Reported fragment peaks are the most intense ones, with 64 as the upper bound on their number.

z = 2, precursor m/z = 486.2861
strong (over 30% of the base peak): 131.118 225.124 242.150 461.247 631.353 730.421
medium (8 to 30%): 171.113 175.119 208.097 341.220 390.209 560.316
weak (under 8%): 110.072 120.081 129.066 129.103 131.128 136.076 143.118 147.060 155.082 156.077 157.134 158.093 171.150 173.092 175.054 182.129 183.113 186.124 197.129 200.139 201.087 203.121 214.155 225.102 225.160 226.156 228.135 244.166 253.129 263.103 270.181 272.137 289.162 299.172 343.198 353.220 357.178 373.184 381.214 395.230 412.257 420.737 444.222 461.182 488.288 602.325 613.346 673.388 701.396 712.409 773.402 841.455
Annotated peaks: 175.119 -> y1, 289.162 -> y3, 390.209 -> y4, 461.247 -> y5, 560.316 -> y6, 631.353 -> y7, 730.421 -> y8, 242.150 -> b2, 341.220 -> b3, 412.257 -> b4, 158.093 -> y1-NH3, 272.137 -> y3-NH3, 373.184 -> y4-NH3, 444.222 -> y5-NH3, 613.346 -> y7-H2O, 712.409 -> y8-H2O, 841.455 -> y9-NH3, 420.737 -> y9-H2O++, 225.124 -> b2-NH3, 395.230 -> b4-NH3, 214.155 -> a2, 143.118 -> int(VA-CO), 155.082 -> int(AT-H2O), 171.113 -> int(VA), 173.092 -> int(AT), 200.139 -> int(QV-CO), 228.135 -> int(QV), 270.181 -> int(VAV), 299.172 -> int(QVA), 343.198 -> int(AVAT)
Shortlist:
1. LQVAVATGGR (99%)
Monoisotopic mass: 970.5560 Da; Explained intensity: 77%; Bonds covered: 7 of 9; Source protein: Hexokinase-3 (HK3, P52790); Species: Homo sapiens; Precursor neutral mass: 970.558 Da

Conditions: The sample material stems from Homo sapiens. Fragmented by HCD.